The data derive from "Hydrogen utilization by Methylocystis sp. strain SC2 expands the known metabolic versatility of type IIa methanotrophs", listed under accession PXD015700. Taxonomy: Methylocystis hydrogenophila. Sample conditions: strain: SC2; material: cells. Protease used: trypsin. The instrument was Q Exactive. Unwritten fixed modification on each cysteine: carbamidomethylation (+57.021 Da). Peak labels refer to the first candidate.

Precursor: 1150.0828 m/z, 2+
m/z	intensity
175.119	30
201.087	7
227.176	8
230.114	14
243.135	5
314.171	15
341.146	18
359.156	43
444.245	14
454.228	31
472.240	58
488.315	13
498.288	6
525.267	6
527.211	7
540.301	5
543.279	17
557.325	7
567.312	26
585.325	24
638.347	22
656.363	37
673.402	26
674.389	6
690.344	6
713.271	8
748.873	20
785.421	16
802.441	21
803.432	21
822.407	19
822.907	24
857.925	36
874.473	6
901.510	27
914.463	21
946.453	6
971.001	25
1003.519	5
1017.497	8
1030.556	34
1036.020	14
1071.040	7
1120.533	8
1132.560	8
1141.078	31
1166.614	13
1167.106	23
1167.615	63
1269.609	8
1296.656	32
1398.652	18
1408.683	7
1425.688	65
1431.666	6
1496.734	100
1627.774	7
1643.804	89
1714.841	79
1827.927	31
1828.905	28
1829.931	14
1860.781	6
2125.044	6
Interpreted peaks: 175.12 y1, 488.32 y4, 673.40 y6, 802.44 y7, 901.51 y8, 1030.56 y9, 1167.62 y10, 1296.66 y11, 1425.69 y12, 1496.73 y13, 748.87 y13++, 1643.80 y14, 822.41 y14++, 1714.84 y15, 857.93 y15++, 1827.93 y16, 914.46 y16++, 971.00 y17++, 1071.04 y19++, 230.11 b3, 359.16 b4, 472.24 b5, 585.33 b6, 656.36 b7, 803.43 b8, 874.47 b9, 1003.52 b10, 1132.56 b11, 1269.61 b12, 1398.65 b13, 2125.04 b20, 1408.68 y12-NH3, 341.15 b4-H2O, 454.23 b5-H2O, 567.31 b6-H2O, 638.35 b7-H2O, 785.42 b8-H2O, 444.25 a5, 1141.08 parent-H2O++, 201.09 int AE, 227.18 int LL, 243.14 int EL, 314.17 int AEL, 822.91 y14++ iso1
Candidate peptides:
1) SAAELLAFAEEHEVENASLLR (confidence 99%)
Molecular formula: C100H159N27O35; Precursor error: +0.8 ppm; Intensity explained: 86%; Bonds covered: 16 of 20; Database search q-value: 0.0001; Precursor neutral mass: 2298.151 Da; Residues the ladder does not order: S1-A2, N16-A17, S18-L20